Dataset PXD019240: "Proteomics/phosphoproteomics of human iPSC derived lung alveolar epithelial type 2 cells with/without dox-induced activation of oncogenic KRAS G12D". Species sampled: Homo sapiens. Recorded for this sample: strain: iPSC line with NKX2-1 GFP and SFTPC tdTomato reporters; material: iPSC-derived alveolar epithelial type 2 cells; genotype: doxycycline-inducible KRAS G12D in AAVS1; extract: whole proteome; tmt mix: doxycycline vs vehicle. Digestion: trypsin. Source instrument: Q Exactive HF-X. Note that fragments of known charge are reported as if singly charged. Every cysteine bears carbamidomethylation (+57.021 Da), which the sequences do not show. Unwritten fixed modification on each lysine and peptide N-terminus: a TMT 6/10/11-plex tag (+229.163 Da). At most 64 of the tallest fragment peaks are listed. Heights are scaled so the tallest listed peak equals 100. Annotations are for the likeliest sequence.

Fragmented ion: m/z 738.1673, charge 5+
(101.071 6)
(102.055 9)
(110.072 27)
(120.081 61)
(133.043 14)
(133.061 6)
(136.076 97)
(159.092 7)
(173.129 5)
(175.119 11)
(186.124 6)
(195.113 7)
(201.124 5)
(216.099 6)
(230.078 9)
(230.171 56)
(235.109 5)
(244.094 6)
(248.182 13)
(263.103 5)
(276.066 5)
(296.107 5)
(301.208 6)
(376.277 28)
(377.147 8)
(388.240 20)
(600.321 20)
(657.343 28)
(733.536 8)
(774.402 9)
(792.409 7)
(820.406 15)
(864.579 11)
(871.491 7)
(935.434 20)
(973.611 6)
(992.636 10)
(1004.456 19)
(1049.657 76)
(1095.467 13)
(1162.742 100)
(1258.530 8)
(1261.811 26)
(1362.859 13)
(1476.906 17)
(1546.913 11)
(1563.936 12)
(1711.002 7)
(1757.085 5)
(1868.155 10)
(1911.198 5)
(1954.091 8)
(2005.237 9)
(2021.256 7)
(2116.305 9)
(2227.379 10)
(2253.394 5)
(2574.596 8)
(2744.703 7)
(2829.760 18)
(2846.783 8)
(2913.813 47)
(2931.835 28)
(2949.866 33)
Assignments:
* 101.071 = immonium Q
* 102.055 = immonium E
* 120.081 = immonium F
* 133.043 = immonium C(cam)
* 136.076 = immonium Y
* 173.129 = internal TV-CO
* 201.124 = internal TV
* 216.099 = internal NT
* 230.078 = internal DN
* 230.171 = whole tag
* 235.109 = internal FS
* 244.094 = internal GGE
* 263.103 = internal FD
* 276.066 = internal DC
* 301.208 = b1
* 376.277 = y1
* 377.147 = internal FDN
* 388.240 = b2
* 600.321 = b4
* 657.343 = b5
* 733.536 = y2
* 792.409 = a6
* 820.406 = b6
* 864.579 = y3
* 935.434 = b7
* 992.636 = y4
* 1049.657 = y5
* 1095.467 = b8
* 1162.742 = y6
* 1258.530 = b9
* 1261.811 = y7
* 1362.859 = y8
* 1476.906 = y9
* 1546.913 = y10-NH3
* 1563.936 = y10
* 1711.002 = y11
* 1954.091 = y14
Rank 1: ASPDGYDCYFDNVGGEFSNTVIGQMKK (99%)
Modifications: only the fixed ones
Elemental formula: C154[13C]12H251N36[15N]3O51S2
Mass error: -0.0 ppm
Intensity explained: 70%
Bonds covered: 20 of 26
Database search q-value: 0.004
From protein: Prostaglandin reductase 1 (PTGR1, Q14914)
Location: 206-232